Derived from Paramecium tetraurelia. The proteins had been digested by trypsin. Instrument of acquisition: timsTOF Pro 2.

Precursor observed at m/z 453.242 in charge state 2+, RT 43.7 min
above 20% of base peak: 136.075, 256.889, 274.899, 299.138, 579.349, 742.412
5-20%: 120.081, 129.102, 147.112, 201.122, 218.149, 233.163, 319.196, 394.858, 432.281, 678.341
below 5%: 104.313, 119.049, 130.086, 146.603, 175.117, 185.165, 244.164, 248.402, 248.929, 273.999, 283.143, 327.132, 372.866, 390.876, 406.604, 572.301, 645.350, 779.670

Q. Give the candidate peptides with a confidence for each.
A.
- YYFITAK [very high]

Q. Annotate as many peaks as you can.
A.
* 147.11 = y1 +K
* 218.15 = y2 +A
* 319.20 = y3 +T
* 432.28 = y4 +I
* 579.35 = y5 +F
* 742.41 = y6 +Y
* 327.13 = b2 +YY
* 129.10 = y1-H2O
* 130.09 = y1-NH3
* 201.12 = y2-NH3
* 299.14 = a2
* 120.08 = Imm-F
* 136.08 = Imm-Y

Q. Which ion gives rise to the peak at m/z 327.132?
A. Peak m/z 327.132 -> b2: the first 2 residues (YY), charge 1+.

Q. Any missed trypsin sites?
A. No site was missed.

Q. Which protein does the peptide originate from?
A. Obg-like ATPase 1 (GSPATT00020565001, A0DV36), residues 214 to 220 (not unique: other genes encoding it, 1).

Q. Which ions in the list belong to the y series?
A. y1, y2, y3, y4, y5 and y6.